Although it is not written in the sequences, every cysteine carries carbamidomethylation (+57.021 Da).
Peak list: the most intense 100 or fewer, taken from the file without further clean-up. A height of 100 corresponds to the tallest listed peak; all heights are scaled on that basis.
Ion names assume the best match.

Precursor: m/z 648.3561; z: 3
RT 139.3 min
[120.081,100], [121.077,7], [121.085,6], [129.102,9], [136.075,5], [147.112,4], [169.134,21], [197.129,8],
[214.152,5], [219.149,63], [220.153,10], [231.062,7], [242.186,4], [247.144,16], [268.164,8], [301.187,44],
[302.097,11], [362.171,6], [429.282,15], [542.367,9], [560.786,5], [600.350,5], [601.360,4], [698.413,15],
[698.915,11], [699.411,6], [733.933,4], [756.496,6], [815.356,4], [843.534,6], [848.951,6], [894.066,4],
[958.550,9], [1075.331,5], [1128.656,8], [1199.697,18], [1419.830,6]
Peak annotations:
120.081	immonium F
121.085	immonium F isotope
129.102	y1-H2O
147.112	y1
169.134	internal PV-CO
197.129	internal PV
219.149	a2
220.153	a2 isotope
231.062	internal DD
242.186	internal IK
247.144	b2
268.164	internal APV
301.187	y3
302.097	internal DDA
362.171	b3
429.282	y4
542.367	y5
600.350	y12^2+
698.413	y14^2+
698.915	y14^2+ isotope
699.411	y14^2+ 2nd isotope
733.933	y15^2+
756.496	y7
843.534	y8
848.951	y17^2+
958.550	y9
1128.656	y11
1199.697	y12
Shortlist:
1. FVDDAPVAGLDSTIIKPGK, high, 99%
Theoretical neutral mass: 1942.0411 Da; Precursor error: +2.7 ppm; Share of listed intensity explained: 91%; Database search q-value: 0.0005; Species: Physcomitrium patens; Precursor neutral mass: 1942.046 Da; Residues whose order the peaks leave open: F1-V2, P6-V7, G9-L10, T13-I14, P17-G18

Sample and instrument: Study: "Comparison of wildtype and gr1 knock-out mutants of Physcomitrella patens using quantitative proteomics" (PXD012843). Sampled organism(s): Physcomitrium patens. Conditions of this sample: material: protonema; treatment: high light; time: 1 h; mixed genotypes: wild type background (plastid roGFP2 sensor line) and gr1 knockout. Digestion of the proteins employed trypsin. Fragmentation by HCD; spectra measured on Q Exactive.